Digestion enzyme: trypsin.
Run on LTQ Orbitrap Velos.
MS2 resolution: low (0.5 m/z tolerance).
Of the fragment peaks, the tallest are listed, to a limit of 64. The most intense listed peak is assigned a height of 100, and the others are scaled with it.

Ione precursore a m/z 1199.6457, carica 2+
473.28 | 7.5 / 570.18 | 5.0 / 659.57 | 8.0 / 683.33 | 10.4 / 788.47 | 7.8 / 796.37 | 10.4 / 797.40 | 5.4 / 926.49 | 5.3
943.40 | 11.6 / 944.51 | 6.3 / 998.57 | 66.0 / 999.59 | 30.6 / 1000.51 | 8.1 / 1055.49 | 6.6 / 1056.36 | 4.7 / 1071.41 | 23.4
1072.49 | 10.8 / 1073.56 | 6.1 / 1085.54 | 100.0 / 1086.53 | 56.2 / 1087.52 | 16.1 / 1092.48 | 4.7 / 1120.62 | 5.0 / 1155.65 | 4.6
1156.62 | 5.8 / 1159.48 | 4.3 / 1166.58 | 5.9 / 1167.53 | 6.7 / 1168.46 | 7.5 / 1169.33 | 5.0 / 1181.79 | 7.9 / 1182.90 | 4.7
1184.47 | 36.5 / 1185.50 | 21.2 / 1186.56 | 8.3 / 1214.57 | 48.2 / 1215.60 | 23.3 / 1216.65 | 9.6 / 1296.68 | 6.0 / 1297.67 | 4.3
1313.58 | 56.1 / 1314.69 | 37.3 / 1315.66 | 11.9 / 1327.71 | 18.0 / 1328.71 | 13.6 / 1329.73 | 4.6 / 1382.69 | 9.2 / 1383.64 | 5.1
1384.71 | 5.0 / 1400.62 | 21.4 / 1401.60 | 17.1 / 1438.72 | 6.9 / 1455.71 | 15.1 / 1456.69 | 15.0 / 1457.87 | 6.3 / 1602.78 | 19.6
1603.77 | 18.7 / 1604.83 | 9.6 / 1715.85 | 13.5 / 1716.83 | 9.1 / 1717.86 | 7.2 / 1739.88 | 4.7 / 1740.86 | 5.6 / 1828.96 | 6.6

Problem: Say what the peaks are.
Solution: [(473.28, "y5"), (788.47, "y8"), (998.57, "y10"), (1085.54, "y11"), (1214.57, "y12"), (1327.71, "y13"), (1455.71, "y14"), (1602.78, "y15"), (1715.85, "y16"), (1828.96, "y17"), (570.18, "b6"), (683.33, "b7"), (796.37, "b8"), (943.40, "b9"), (1071.41, "b10"), (1184.47, "b11"), (1313.58, "b12"), (1400.62, "b13"), (1739.88, "b16"), (1438.72, "y14-NH3"), (926.49, "b9-NH3"), (1166.58, "b11-H2O"), (1167.53, "b11-NH3"), (1296.68, "b12-NH3"), (1382.69, "b13-H2O"), (1156.62, "a11"), (797.40, "b8 13C"), (944.51, "b9 13C"), (999.59, "y10 13C"), (1072.49, "b10 13C"), (1086.53, "y11 13C"), (1185.50, "b11 13C"), (1215.60, "y12 13C"), (1297.67, "b12-NH3 13C"), (1314.69, "b12 13C"), (1328.71, "y13 13C"), (1401.60, "b13 13C"), (1456.69, "y14 13C"), (1603.77, "y15 13C"), (1716.83, "y16 13C"), (1740.86, "b16 13C")]

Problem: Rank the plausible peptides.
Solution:
1. IAQADALLM[Oxidation]QLESPLESVLAAAK (secure)